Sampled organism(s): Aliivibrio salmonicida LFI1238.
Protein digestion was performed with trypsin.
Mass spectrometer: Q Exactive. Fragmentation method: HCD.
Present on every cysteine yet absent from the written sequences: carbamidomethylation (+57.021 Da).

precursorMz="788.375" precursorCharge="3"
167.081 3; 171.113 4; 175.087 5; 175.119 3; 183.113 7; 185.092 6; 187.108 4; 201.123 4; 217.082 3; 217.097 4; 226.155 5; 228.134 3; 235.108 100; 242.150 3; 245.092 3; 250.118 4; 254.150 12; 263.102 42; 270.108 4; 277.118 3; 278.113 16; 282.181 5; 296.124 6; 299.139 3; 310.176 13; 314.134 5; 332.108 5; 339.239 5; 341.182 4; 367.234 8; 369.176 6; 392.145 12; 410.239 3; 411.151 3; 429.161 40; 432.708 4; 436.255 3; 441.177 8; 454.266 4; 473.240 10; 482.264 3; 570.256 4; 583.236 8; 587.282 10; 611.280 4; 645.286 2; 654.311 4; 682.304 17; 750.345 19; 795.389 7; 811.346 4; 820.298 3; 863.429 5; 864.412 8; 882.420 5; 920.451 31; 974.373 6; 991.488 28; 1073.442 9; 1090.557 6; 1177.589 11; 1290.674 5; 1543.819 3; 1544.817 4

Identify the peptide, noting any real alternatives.
DFEPSEDPGVISVAGIYNYYK - 0.99

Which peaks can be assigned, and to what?
167.081: int PS-H2O
171.113: int VA
183.113: int IS-H2O
185.092: int PS
187.108: int SV
201.123: int IS
217.082: int SE
228.134: int VAG
235.108: a2+
242.150: int AGI
245.092: b2-H2O+
250.118: int YN-CO
254.150: int PGV
263.102: b2+
270.108: int DPG
277.118: int FE
278.113: int YN
296.124: int EPS-H2O
310.176: y2+
314.134: int EPS
332.108: int SED
367.234: int PGVI
369.176: int DPGV
392.145: b3+
429.161: int PSED
441.177: int YNY
454.266: int PGVIS
473.240: y3+
570.256: y4-NH3+
583.236: int PSEDPG
587.282: y4+
750.345: y5+
820.298: b7+
863.429: y6+
920.451: y7+
974.373: b9+
991.488: y8+
1073.442: b10+
1090.557: y9+
1177.589: y10+
1290.674: y11+
1543.819: y14+
1544.817: y14+ iso1